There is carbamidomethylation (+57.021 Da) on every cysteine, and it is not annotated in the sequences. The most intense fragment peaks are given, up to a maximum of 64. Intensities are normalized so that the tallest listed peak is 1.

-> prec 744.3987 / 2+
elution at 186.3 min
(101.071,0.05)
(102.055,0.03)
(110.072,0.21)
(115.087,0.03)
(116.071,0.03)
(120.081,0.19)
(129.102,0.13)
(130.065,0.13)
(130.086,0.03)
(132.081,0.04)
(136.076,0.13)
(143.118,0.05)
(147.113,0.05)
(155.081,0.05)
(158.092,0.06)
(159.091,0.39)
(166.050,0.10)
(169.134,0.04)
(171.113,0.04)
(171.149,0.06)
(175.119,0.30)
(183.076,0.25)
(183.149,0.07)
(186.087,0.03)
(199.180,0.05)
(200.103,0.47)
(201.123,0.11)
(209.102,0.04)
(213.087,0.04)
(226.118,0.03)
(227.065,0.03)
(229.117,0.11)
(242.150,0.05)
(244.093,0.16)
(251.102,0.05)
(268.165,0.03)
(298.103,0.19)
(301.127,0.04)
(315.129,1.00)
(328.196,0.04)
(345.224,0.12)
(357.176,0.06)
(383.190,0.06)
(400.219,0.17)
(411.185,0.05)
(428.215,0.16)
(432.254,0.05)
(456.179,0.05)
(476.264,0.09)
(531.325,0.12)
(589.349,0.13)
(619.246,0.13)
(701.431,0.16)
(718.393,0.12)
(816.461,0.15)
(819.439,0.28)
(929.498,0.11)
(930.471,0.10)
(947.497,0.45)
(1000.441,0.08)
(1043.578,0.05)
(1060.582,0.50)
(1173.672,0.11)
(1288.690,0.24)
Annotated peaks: 175.119 (y1) | 345.224 (y3) | 476.264 (y4) | 589.349 (y5) | 718.393 (y6) | 819.439 (y7) | 947.497 (y8) | 1060.582 (y9) | 1173.672 (y10) | 1288.690 (y11) | 200.103 (b2) | 315.129 (b3) | 428.215 (b4) | 158.092 (y1-NH3) | 328.196 (y3-NH3) | 930.471 (y8-NH3) | 183.076 (b2-NH3) | 298.103 (b3-NH3) | 411.185 (b4-NH3) | 400.219 (a4) | 143.118 (GI-CO internal) | 171.113 (GI internal) | 201.123 (DI-CO internal) | 229.117 (DI internal) | 242.150 (IQ internal) | 244.093 (QD internal) | 357.176 (QDI internal) | 101.071 (Imm-Q) | 102.055 (Imm-E)
Best candidate: AQDIIQTELMGIR
Conf.: 0.99
Modified residues: none | Monoisotopic mass: 1486.7814 Da | Precursor mass error: +1.0 ppm | Explained intensity: 65% | Bonds covered: 10 of 12 | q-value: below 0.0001 | From protein: RNA polymerase sigma factor RpoD (rpoD, A0ABR4RCI5)

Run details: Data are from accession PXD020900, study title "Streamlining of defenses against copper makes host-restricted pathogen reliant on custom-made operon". The sample was sourced from Bordetella bronchiseptica. Recorded for this sample: material: cells; medium: Stainer-Scholte medium. Enzymatic digestion was performed using trypsin. The experiment used Q Exactive as its mass spectrometer.